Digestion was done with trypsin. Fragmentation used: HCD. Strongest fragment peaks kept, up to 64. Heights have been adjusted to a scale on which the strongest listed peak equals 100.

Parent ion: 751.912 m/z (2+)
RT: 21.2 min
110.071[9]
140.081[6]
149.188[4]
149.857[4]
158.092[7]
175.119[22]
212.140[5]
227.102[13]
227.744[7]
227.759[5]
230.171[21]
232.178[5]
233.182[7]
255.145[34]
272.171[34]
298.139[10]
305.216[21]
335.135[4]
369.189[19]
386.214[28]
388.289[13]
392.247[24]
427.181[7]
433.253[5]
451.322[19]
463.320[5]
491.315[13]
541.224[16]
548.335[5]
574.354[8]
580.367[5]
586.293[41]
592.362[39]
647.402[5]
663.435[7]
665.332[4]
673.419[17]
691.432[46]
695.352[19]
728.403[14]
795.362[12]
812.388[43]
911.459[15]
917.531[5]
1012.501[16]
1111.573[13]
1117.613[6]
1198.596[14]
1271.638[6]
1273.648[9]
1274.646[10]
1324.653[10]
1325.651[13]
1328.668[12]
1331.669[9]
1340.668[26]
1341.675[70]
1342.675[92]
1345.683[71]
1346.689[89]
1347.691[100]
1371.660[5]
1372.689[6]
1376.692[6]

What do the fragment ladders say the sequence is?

The precursor at m/z 751.912 with charge 2+ has a neutral mass of 1501.809 Da.

From the C-terminus, the y series, with water plus one proton (19.018) as its origin:
y1 175.119: +156.101 = R
y2 272.171: +97.052 = P
y3 386.214: +114.043 = N
y5 586.293: +200.079 = possibly A + E
y7 812.388: +226.095 = possibly E + P
y8 911.459: +99.071 = V
y9 1012.501: +101.042 = T
y10 1111.573: +99.072 = V
Spacing between the final y ion and MH+: 391.24 = S with the terminal +304.21

Start at 1.007 (a proton) and follow the b series from the N-terminus:
b1 392.247: +391.240 = S with the terminal +304.21
b2 491.315: +99.068 = V
b3 592.362: +101.047 = T
b4 691.432: +99.070 = V
b6 917.531: +226.099 = possibly E + P
b8 1117.613: +200.082 = possibly A + E
Last b -> MH+ - H2O (whole peptide): 367.19 = a stretch that the mass alone does not identify

These steps get as far as [TMTpro]-SVTV[226.099 Da][200.082 Da]NPR, leaving the gaps open.

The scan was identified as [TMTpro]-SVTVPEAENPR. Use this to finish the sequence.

Gap 226.099 -> PE (226.095)
Gap 200.082 -> AE (200.080)
Its calculated mass is 1501.806 Da, and the precursor gives 1501.809.

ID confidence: 99%
Annotated peaks:
158.09,y1-NH3
175.12,y1
255.15,y2-NH3
272.17,y2
298.14,int PEA
305.22,intact tag
369.19,y3-NH3
386.21,y3
392.25,b1
427.18,int PEAE
463.32,a2
491.32,b2
541.22,int PEAEN
574.35,b3-H2O
586.29,y5
592.36,b3
663.44,a4
673.42,b4-H2O
691.43,b4
795.36,y7-NH3
812.39,y7
911.46,y8
917.53,b6
1012.50,y9
1111.57,y10
1117.61,b8